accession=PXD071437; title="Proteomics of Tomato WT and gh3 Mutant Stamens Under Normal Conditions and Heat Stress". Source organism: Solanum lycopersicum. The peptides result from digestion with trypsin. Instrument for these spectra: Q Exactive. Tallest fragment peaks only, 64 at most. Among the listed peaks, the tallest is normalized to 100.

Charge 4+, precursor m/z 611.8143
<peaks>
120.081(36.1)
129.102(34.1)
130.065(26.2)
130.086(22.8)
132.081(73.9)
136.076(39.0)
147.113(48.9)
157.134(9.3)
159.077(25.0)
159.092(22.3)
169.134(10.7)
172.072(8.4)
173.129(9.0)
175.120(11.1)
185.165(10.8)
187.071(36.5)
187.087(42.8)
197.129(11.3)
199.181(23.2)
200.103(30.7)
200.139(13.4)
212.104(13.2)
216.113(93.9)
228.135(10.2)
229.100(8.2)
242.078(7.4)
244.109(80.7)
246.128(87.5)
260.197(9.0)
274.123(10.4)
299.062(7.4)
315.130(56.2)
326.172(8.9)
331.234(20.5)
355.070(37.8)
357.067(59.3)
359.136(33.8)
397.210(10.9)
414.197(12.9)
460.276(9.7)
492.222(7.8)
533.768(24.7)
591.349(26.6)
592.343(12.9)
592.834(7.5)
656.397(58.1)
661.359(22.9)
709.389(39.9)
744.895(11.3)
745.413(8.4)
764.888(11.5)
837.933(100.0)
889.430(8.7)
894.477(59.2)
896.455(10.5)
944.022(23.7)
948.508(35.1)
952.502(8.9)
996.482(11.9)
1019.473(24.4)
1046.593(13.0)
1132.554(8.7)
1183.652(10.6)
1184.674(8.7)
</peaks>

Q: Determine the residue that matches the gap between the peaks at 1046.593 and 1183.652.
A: That is a gap of 137.059, so it matches histidine (H) (residue mass 137.059).

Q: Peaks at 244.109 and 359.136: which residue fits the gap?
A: The observed gap, 115.027, agrees with the residue mass of aspartate (D), 115.027.

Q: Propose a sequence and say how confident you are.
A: GWDAQVLGEAPHHFKDPVEAIK
How sure: 99%
Other contenders: nothing close

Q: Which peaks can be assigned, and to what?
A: 120.081 imm(F) | 129.102 y1-H2O | 130.086 y1-NH3 | 147.113 y1 | 159.077 DA-CO internal | 159.092 imm(W) | 169.134 PV-CO internal | 187.071 DA internal | 197.129 PV internal | 200.103 AQ internal | 200.139 QV-CO internal | 216.113 a2 | 228.135 QV internal | 244.109 b2 | 260.197 y2 | 315.130 DAQ internal | 326.172 PVE internal | 331.234 y3 | 359.136 b3 | 397.210 PVEA internal | 414.197 DAQV internal | 460.276 y4 | 656.397 y6 | 709.389 y12^2+ | 744.895 y13^2+ | 837.933 y15^2+ | 894.477 y16^2+ | 944.022 y17^2+ | 1046.593 y9 | 1183.652 y10

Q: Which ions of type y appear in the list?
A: y1, y2, y3, y4, y6, y9, y10, y12, y13, y15, y16 and y17.

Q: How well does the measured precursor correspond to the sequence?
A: Error -0.1 ppm vs. calculated m/z 611.8144.

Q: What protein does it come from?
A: phosphoglycerate mutase (2,3-diphosphoglycerate-independent) (LOC101248497, A0A3Q7H9K1), residues 224 to 245.

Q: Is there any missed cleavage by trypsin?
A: 1, after K15.